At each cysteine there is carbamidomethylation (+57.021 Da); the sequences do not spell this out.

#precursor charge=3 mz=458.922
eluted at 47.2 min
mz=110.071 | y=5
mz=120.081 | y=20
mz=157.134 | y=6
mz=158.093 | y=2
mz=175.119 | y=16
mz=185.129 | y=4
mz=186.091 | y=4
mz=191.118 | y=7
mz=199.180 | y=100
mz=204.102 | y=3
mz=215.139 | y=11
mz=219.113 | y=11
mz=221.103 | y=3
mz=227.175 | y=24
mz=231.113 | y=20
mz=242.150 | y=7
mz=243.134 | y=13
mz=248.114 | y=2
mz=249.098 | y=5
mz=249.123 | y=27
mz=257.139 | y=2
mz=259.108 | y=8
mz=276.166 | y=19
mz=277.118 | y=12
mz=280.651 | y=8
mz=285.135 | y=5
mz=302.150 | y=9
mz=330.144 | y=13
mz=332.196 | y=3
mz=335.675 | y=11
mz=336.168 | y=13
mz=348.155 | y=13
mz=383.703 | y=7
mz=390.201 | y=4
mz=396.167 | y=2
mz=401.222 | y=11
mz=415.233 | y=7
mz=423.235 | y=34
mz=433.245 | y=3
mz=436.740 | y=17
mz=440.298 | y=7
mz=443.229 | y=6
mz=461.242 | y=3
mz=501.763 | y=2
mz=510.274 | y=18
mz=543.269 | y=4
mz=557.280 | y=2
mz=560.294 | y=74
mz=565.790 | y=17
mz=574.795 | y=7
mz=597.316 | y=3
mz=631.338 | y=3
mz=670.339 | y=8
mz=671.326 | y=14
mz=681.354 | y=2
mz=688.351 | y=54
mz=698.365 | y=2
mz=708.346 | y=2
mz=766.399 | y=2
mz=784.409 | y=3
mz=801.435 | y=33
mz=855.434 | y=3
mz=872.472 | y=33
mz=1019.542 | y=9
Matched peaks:
m/z 175.119: y(1)+ +R
m/z 276.166: y(2)+ +T
m/z 423.235: y(3)+ +F
m/z 560.294: y(4)+ +H
m/z 280.651: y(4)++
m/z 688.351: y(5)+ +Q
m/z 801.435: y(6)+ +L
m/z 401.222: y(6)++
m/z 872.472: y(7)+ +A
m/z 436.740: y(7)++
m/z 1019.542: y(8)+ +F
m/z 510.274: y(8)++
m/z 574.795: y(9)++ +E
m/z 631.338: y(10)++ +L
m/z 227.175: b(2)+ +LL
m/z 158.093: y(1)-NH3+
m/z 543.269: y(4)-NH3+
m/z 670.339: y(5)-H2O+
m/z 671.326: y(5)-NH3+
m/z 335.675: y(5)-H2O++
m/z 336.168: y(5)-NH3++
m/z 784.409: y(6)-NH3+
m/z 501.763: y(8)-NH3++
m/z 565.790: y(9)-H2O++
m/z 199.180: a(2)+
m/z 157.134: int(AL-CO)
m/z 185.129: int(AL)
m/z 191.118: int(FA-CO)
m/z 215.139: int(LE-CO)
m/z 219.113: int(FA)
m/z 231.113: int(FT-H2O)
m/z 242.150: int(LQ)
m/z 243.134: int(LE)
m/z 249.123: int(FT)
m/z 257.139: int(HF-CO)
m/z 259.108: int(EF-H2O)
m/z 277.118: int(EF)
m/z 285.135: int(HF)
m/z 330.144: int(EFA-H2O)
m/z 332.196: int(FAL)
m/z 348.155: int(EFA)
m/z 390.201: int(LEF)
m/z 461.242: int(LEFA)
m/z 110.071: immonium H
m/z 120.081: immonium F
Possible sequences:
1. LLEFALQHFTR, confident
Molecular formula: C65H99N17O16
From protein: cAMP-dependent protein kinase type II-beta regulatory subunit (PRKAR2B, P31323)
Residues: 28-38
Organism: Homo sapiens

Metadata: Organism: Homo sapiens. The fragments were produced by HCD.